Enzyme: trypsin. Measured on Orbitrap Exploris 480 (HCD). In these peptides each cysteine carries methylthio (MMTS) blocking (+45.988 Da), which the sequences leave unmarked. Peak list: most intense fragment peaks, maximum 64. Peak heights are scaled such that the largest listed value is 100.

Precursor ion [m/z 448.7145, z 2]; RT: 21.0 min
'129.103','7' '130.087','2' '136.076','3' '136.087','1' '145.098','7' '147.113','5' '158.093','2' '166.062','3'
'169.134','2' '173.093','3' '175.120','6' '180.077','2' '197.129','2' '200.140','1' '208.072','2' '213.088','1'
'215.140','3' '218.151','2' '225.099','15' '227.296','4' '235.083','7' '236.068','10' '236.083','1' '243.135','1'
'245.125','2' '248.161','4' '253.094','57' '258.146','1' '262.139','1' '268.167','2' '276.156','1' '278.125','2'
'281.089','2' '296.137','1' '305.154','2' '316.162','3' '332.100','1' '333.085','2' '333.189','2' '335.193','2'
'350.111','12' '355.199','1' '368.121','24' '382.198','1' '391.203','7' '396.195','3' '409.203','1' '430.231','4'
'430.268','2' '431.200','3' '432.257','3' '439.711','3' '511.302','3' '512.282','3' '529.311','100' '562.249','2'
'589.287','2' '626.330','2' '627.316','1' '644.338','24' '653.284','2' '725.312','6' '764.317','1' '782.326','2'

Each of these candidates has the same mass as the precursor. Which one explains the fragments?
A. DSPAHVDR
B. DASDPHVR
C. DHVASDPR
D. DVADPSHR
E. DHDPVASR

Candidate E, DHDPVASR. Number of matched b and y ions: 2 for A, 2 for B, 4 for C, 2 for D and 8 for E.

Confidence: 0.99
Interpreted peaks:
- 158.093: y1-NH3
- 169.134: int PV-CO
- 175.120: y1
- 197.129: int PV
- 213.088: int DP
- 225.099: a2
- 235.083: b2-H2O
- 245.125: y2-NH3
- 253.094: b2
- 258.146: int VAS
- 268.167: int PVA
- 316.162: y3-NH3
- 333.189: y3
- 350.111: b3-H2O
- 355.199: int PVAS
- 368.121: b3
- 382.198: y7-H2O++
- 391.203: y7++
- 432.257: y4
- 439.711: precursor-H2O++
- 511.302: y5-H2O
- 512.282: y5-NH3
- 529.311: y5
- 626.330: y6-H2O
- 627.316: y6-NH3
- 644.338: y6